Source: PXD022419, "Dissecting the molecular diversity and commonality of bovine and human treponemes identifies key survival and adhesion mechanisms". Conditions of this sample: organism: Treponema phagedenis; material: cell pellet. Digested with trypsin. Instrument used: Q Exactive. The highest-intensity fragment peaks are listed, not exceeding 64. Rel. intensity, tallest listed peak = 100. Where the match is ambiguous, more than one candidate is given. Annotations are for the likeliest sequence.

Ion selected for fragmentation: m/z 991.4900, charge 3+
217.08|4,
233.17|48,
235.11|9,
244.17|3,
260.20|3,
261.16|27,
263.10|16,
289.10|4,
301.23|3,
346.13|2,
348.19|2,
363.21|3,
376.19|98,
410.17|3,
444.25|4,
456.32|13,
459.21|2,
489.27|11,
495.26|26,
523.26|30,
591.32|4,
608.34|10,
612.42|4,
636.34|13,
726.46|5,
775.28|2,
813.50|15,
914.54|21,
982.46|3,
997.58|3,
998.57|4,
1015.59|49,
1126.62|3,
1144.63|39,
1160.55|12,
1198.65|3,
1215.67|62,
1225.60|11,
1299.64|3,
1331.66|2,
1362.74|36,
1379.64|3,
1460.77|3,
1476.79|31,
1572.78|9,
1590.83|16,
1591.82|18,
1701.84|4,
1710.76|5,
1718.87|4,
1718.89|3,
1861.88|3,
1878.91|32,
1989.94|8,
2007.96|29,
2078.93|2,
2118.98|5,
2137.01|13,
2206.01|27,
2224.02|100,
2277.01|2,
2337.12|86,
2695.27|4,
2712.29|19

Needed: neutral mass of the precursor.
Mass (neutral) 2971.448 Da, computed as (m/z − 1.00728) × 3.

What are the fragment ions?
217.08 (int(SE)) | 233.17 (a2) | 235.11 (int(DF-CO)) | 260.20 (y2) | 261.16 (b2) | 263.10 (int(DF)) | 289.10 (int(C(+57.02)Q)) | 346.13 (int(SEE)) | 348.19 (a3) | 376.19 (b3) | 456.32 (y4) | 459.21 (int(ISEE)) | 489.27 (int(IDFI)) | 495.26 (a4) | 523.26 (b4) | 608.34 (y11++) | 612.42 (y5) | 636.34 (b5) | 726.46 (y6) | 813.50 (y7) | 914.54 (y8) | 997.58 (y9-H2O) | 998.57 (y9-NH3) | 1015.59 (y9) | 1126.62 (y10-H2O) | 1144.63 (y10) | 1160.55 (y20-NH3++) | 1198.65 (y11-NH3) | 1215.67 (y11) | 1225.60 (y21++) | 1362.74 (y12) | 1476.79 (y13) | 1590.83 (y14) | 1591.82 (y14 iso1) | 1718.89 (y15) | 1861.88 (y16-NH3) | 1878.91 (y16) | 1989.94 (y17-H2O) | 2007.96 (y17) | 2118.98 (y18-H2O) | 2137.01 (y18) | 2206.01 (y19-H2O) | 2224.02 (y19) | 2337.12 (y20) | 2712.29 (y23)

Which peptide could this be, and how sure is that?
FIDFIISEEC(+57.02)QNNFAETTSNRPVIK (near certain)

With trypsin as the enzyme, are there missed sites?
Missed sites: 0.